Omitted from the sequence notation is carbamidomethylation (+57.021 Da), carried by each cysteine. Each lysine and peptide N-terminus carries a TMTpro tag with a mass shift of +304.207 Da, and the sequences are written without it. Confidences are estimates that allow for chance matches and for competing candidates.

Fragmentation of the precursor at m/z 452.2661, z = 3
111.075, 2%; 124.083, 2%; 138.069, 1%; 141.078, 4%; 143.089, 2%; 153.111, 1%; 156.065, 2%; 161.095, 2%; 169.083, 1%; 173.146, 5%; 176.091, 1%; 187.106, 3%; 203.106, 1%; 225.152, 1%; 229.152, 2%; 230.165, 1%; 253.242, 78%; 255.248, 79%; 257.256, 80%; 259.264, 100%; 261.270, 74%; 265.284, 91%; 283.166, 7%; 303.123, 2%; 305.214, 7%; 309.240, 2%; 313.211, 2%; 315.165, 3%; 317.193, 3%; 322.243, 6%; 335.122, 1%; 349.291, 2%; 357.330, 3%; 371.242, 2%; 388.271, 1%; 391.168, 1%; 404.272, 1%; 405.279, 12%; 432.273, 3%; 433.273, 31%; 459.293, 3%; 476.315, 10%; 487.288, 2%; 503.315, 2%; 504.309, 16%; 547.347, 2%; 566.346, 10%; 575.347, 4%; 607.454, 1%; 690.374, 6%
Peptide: QAADVDK
Probability correct: 90%
Alternative assignments: none
Elemental formula: C46[13C]14H101N11[15N]4O19
Calculated monoisotopic mass: 1353.7749 Da
Intensity explained: 15%
Bond coverage: 5 of 6
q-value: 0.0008
Source protein: Flavin reductase (NADPH) (Blvrb, A0A9J7JXS9)
Position in protein: 57-63
Annotated peaks:
111.075, 2% (?); 124.083, 2% (?); 138.069, 1% (?); 141.078, 4% (?); 143.089, 2% (?); 153.111, 1% (?); 156.065, 2% (?); 161.095, 2% (?); 169.083, 1% (?); 173.146, 5% (?); 176.091, 1% (?); 187.106, 3% (?); 203.106, 1% (?); 225.152, 1% (?); 229.152, 2% (?); 230.165, 1% (?); 253.242, 78% (?); 255.248, 79% (?); 257.256, 80% (?); 259.264, 100% (?); 261.270, 74% (?); 265.284, 91% (?); 283.166, 7% (?); 303.123, 2% (?); 305.214, 7% (cleaved tag); 309.240, 2% (?); 313.211, 2% (?); 315.165, 3% (?); 317.193, 3% (?); 322.243, 6% (?); 335.122, 1% (?); 349.291, 2% (?); 357.330, 3% (?); 371.242, 2% (?); 388.271, 1% (?); 391.168, 1% (?); 404.272, 1% (?); 405.279, 12% (a(1)); 432.273, 3% (?); 433.273, 31% (b(1)); 459.293, 3% (?); 476.315, 10% (a(2)); 487.288, 2% (b(2)-NH3); 503.315, 2% (?); 504.309, 16% (b(2)); 547.347, 2% (a(3)); 566.346, 10% (y(2)); 575.347, 4% (b(3)); 607.454, 1% (?); 690.374, 6% (b(4))

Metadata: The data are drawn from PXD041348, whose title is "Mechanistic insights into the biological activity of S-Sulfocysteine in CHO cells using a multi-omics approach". The sample comes from Cricetulus griseus. The sample: run type: fraction series; strain: CHO-K1 GS; material: cells; extract: tryptic peptides, high pH reversed-phase fraction; fraction: fraction 1. Proteolysis was carried out with trypsin. The data come from timsTOF Pro.